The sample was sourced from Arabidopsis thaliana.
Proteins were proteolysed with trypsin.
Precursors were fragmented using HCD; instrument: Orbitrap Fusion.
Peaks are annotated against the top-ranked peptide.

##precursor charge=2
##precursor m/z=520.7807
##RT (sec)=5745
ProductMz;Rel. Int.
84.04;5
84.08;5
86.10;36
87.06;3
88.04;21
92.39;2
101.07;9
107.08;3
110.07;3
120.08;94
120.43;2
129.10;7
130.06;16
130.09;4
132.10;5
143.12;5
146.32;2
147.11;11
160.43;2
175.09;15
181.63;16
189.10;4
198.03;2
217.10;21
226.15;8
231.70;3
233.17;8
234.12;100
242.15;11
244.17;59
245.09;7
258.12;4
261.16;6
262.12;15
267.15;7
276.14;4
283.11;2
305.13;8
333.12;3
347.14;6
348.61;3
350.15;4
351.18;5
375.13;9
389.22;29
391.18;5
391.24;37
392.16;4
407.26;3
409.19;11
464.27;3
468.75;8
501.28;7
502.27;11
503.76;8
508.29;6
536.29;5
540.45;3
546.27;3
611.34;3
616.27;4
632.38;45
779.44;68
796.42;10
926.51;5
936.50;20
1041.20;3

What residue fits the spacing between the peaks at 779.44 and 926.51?
The separation is 147.07, consistent with phenylalanine (F) at residue mass 147.07.

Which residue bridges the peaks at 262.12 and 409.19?
The distance between the peaks is 147.07, which fits the residue mass of phenylalanine (F), 147.07.

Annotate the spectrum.
147.11 → y1 +K
244.17 → y2 +P
391.24 → y3 +F
632.38 → y5 +LQ
779.44 → y6 +F
926.51 → y7 +F
262.12 → b2 +NF
409.19 → b3 +F
129.10 → y1-H2O
130.09 → y1-NH3
226.15 → y2-H2O
501.28 → y4-H2O
502.27 → y4-NH3
245.09 → b2-NH3
391.18 → b3-H2O
392.16 → b3-NH3
87.06 → a1
234.12 → a2
233.17 → int FL-CO
242.15 → int LQ
261.16 → int FL
276.14 → int QF
389.22 → int FLQ
536.29 → int FFLQ
84.04 → imm Q-NH3
84.08 → imm K-NH3
86.10 → imm L/I
101.07 → imm Q
120.08 → imm F

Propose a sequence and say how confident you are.
* NFFLQFPK	0.99

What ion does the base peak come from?
That's a2 at m/z 234.12, in other words the first 2 residues (NF), charge 1+, minus CO.

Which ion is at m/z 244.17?
m/z 244.17, ion y2, the last 2 residues (PK), charge 1+.